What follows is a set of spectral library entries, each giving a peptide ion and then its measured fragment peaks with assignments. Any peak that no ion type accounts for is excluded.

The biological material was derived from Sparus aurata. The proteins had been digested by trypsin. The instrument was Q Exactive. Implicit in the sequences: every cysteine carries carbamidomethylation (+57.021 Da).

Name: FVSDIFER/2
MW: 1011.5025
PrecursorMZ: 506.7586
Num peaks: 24
72.081 34 imm(V)
84.045 5 imm(E-H2O)
86.097 38 imm(L/I)
88.039 2 imm(D)
102.055 4 imm(E)
112.087 2 imm(R-NH3)
120.080 100 imm(F)
158.092 2 y1-NH3+
175.118 15 y1+
187.107 1 internal VS
201.122 3 internal DI-CO
219.148 58 a2+
229.117 1 internal DI
247.143 9 b2+
277.116 2 internal FE
287.133 2 y2-NH3+
304.160 2 y2+
316.148 3 internal SDI
434.200 3 y3-NH3+
451.227 5 y3+
564.311 14 y4+
679.337 4 y5+
766.368 39 y6+
865.436 4 y7+
Probability correct: 99%

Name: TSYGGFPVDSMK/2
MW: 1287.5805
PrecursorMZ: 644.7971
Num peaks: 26
104.053 6 imm(M)
120.080 24 imm(F)
129.102 25 y1-H2O+
130.086 14 y1-NH3+
136.075 100 imm(Y)
147.112 22 y1+
161.091 22 a2+
169.133 8 internal PV-CO
171.076 4 b2-H2O+
189.086 15 b2+
197.127 12 internal PV
221.091 7 internal YG
223.107 13 internal SY-CO
251.101 4 internal SY
262.117 4 internal GGF
278.112 9 internal YGG
312.154 11 internal PVD
334.138 7 b3-H2O+
365.183 10 y3+
399.186 4 internal PVDS
480.210 9 y4+
676.330 51 y6+
823.398 6 y7+
880.417 11 y8+
937.440 33 y9+
1100.502 10 y10+
Probability correct: 99%

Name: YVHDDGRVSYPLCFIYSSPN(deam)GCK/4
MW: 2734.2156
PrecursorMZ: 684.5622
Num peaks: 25
235.142 12 a2+
245.130 43 b2-H2O+
280.110 8 y5-NH3++
288.624 14 y5++
307.141 12 y2+
364.162 35 y3+
371.172 18 internal PLC
400.196 12 b3+
479.189 34 y4+
515.238 8 b9++
576.241 100 y5+
587.763 19 b10-H2O++
596.769 53 b10++
645.299 23 b11++
663.272 23 y6+
701.836 49 b12++
750.303 49 y7+
781.851 67 b13++
855.383 26 b14++
913.364 71 y8+
1026.450 9 y9+
1029.468 9 b9+
1164.535 8 a10+
1192.531 47 b10+
1402.667 10 b12+
Probability correct: 99%

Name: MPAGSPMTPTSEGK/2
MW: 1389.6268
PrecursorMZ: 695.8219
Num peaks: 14
102.055 42 imm(E)
104.053 41 imm(M)
129.102 100 y1-H2O+
130.086 40 y1-NH3+
147.112 66 y1+
186.123 20 y2-H2O+
201.105 16 a2+
204.133 23 y2+
444.190 15 b5+
618.306 39 y6+
630.297 23 y13++
947.445 63 y9+
1091.493 18 y11+
1162.531 20 y12+
Probability correct: 99%